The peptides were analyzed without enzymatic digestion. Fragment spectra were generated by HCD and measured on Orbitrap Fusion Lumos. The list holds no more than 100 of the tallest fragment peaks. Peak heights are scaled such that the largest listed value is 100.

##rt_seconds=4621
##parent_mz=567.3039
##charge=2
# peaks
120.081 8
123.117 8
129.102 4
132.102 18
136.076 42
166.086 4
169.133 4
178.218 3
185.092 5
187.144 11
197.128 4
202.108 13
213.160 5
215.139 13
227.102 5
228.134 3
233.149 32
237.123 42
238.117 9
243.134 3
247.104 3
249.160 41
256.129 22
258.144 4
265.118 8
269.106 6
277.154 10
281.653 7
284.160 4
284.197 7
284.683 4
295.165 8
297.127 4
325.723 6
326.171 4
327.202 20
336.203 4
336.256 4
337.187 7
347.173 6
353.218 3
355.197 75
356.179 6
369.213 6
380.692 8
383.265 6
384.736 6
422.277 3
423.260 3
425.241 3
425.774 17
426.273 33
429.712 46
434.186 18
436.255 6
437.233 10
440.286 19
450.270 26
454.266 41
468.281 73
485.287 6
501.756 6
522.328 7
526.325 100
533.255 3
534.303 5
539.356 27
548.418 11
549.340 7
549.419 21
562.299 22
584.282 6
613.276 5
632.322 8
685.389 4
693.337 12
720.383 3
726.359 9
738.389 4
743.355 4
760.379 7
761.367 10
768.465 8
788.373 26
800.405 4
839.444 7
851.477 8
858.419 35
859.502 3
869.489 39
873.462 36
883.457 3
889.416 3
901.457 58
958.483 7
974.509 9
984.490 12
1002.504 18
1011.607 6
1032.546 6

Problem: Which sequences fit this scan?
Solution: TYYRGFLTL
Reliability: 0.99

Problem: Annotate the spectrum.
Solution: [(120.081, "imm(F)"), (132.102, "y1"), (136.076, "imm(Y)"), (215.139, "y2-H2O"), (233.149, "y2"), (237.123, "a2"), (265.118, "b2"), (501.756, "b8²⁺"), (584.282, "b4"), (760.379, "a6"), (788.373, "b6"), (851.477, "y7-H2O"), (869.489, "y7"), (873.462, "a7"), (901.457, "b7"), (974.509, "a8"), (984.490, "b8-H2O"), (1002.504, "b8"), (1032.546, "y8")]